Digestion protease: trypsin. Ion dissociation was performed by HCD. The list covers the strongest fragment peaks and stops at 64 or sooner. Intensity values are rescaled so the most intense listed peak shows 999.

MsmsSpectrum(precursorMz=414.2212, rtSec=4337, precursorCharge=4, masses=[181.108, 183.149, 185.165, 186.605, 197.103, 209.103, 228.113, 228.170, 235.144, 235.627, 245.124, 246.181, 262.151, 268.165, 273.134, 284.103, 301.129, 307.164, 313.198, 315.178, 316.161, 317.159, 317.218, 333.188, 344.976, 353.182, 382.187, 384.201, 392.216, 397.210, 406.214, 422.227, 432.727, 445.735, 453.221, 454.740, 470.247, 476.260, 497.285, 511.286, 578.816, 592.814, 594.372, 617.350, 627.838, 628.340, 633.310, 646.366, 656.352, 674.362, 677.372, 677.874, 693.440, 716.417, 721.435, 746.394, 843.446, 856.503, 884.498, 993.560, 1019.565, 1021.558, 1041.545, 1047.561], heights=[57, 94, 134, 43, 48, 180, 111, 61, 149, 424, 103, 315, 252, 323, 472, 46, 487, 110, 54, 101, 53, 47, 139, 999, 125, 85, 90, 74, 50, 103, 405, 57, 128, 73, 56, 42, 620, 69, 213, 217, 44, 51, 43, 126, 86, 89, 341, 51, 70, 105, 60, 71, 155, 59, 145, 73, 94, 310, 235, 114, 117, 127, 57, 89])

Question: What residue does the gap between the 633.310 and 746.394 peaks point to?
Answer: Between the peaks lies a gap of 113.084, matching leucine or isoleucine (L/I), for which the residue mass is 113.084.

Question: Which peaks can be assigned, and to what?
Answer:
- 181.108: internal-HA-28
- 209.103: internal-HA
- 235.627: y4(2+)
- 245.124: y2-17
- 262.151: y2
- 273.134: a2
- 301.129: b2
- 307.164: b5(2+)
- 313.198: internal-VGR
- 315.178: y3-18
- 316.161: y3-17
- 317.159: y5(2+)
- 333.188: y3
- 382.187: b3-18
- 397.210: b7-18(2+)
- 406.214: b7(2+)
- 422.227: y7(2+)
- 445.735: b8-18(2+)
- 453.221: y4-17
- 454.740: b8(2+)
- 470.247: y4
- 476.260: internal-YVGR
- 511.286: b9(2+)
- 592.814: b10(2+)
- 627.838: y11(2+)
- 628.340: y11(2+)+i
- 633.310: y5
- 677.372: y12(2+)
- 677.874: y12(2+)+i
- 746.394: y6
- 843.446: y7
- 993.560: a9
- 1021.558: b9
- 1041.545: y9

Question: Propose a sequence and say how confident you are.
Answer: HYVGRPTPLYHASR
Certainty: 0.99

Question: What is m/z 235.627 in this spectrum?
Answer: Ion: y4(2+). m/z: 235.627. Corresponds to the last 4 residues (HASR), charge 2+.

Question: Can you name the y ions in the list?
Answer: y2, y3, y4, y5, y6, y7, y9, y11 and y12.

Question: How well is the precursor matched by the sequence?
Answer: The calculated m/z comes out at 414.2207, for an error of +1.3 ppm.